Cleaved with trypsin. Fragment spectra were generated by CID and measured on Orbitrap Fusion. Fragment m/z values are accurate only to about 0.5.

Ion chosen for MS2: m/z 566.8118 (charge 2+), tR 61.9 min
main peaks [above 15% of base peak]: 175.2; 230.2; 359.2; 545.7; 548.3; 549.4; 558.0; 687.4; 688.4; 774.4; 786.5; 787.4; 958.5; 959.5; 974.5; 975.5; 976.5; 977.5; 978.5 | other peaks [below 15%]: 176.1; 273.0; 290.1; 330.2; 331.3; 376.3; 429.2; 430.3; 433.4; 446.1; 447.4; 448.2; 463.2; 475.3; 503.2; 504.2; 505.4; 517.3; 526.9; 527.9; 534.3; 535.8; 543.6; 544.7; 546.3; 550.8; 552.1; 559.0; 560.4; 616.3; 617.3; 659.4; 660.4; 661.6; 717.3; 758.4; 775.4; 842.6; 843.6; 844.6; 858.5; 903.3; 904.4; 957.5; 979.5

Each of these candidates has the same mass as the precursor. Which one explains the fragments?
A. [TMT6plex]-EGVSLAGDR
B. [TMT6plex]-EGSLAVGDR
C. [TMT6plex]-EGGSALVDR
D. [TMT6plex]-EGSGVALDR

Option B.

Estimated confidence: confident
Peak annotations: 175.2 -> y1, 290.1 -> y2, 330.2 -> y3-NH3, 359.2 -> b1, 429.2 -> y4-NH3, 475.3 -> a3, 503.2 -> b3, 517.3 -> y5, 558.0 -> precursor-H2O 2+, 616.3 -> b4, 617.3 -> b4 iso1, 659.4 -> a5, 687.4 -> b5, 688.4 -> b5 iso1, 717.3 -> y7, 774.4 -> y8, 775.4 -> y8 iso1, 786.5 -> b6, 787.4 -> b6 iso1, 843.6 -> b7, 844.6 -> b7 iso1, 958.5 -> b8, 959.5 -> b8 iso1